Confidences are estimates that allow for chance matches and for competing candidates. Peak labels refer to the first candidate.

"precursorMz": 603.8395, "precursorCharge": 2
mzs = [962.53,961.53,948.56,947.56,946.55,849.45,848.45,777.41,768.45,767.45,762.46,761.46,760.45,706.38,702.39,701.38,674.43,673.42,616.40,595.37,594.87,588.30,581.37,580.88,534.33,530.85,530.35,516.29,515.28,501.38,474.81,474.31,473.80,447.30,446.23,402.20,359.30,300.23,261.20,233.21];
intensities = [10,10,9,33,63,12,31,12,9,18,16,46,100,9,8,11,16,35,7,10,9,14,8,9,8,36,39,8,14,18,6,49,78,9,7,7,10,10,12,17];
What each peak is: 359.30 = y3 | 501.38 = y5 | 616.40 = y6 | 673.42 = y7 | 760.45 = y8 | 946.55 = y9 | 473.80 = y9^2 | 530.35 = y10^2 | 261.20 = b2 | 447.30 = b3 | 534.33 = b4 | 706.38 = b6 | 777.41 = b7 | 848.45 = b8 | 961.53 = b9 | 233.21 = a2 | 594.87 = precursor-H2O^2 | 674.43 = y7+i | 761.46 = y8+i | 849.45 = b8+i | 947.56 = y9+i
Call: FLK(cm)SGDAALVK (prob. 0.75)
Precursor neutral mass: 1205.664 Da

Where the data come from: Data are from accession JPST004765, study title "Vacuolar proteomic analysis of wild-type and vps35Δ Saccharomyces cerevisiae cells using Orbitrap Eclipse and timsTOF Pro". The biological source of the sample is Saccharomyces cerevisiae. Vacuoles isolated from stationary-phase yeast cells; label-free LC-MS/MS acquired on Orbitrap Eclipse and timsTOF Pro for cross-validation. Conditions of this sample: strain: BY4741; material: isolated vacuoles; genotype: vps35 deletion; time: stationary phase. Peptides were generated by digestion with trypsin. MS2 resolution: low (0.5 m/z tolerance).